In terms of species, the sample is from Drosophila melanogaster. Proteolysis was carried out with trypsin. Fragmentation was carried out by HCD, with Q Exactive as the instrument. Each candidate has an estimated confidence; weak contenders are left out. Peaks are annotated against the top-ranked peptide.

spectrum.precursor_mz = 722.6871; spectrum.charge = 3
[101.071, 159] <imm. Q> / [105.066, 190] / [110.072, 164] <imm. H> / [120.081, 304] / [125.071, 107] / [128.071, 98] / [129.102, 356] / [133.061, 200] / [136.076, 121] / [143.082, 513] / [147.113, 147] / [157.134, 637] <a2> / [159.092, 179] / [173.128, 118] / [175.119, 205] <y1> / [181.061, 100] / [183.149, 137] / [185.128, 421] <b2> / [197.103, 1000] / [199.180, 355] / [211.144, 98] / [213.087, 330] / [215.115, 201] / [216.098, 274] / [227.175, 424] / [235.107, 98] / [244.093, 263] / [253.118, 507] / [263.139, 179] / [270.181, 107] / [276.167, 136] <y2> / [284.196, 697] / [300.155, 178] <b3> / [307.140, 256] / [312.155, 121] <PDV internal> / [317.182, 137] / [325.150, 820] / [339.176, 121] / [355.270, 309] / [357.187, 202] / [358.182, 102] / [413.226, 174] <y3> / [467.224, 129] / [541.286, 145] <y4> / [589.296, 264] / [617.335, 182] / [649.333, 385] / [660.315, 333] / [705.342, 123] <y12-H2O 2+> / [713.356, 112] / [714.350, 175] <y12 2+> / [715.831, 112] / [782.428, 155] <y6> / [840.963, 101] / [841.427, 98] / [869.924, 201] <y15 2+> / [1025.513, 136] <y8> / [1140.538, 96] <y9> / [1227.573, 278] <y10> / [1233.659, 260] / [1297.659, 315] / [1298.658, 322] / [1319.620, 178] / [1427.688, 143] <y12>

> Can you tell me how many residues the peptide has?
19 residues in total.

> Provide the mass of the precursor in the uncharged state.
A neutral mass of 2165.039 Da follows from (m/z − 1.00728) × 3.

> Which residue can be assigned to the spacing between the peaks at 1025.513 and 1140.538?
The difference is 115.025, which corresponds to aspartate (D), residue mass 115.027.

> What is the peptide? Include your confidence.
1) ALDQPDVSLSDQDQLQHTR, confident

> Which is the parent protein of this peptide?
Chromodomain-helicase-DNA-binding protein 1 (Chd1, Q7KU24), residues 1526 to 1544 (not unique: other genes encoding it, 1).

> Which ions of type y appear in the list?
y1, y2, y3, y4, y6, y8, y9, y10, y12 and y15.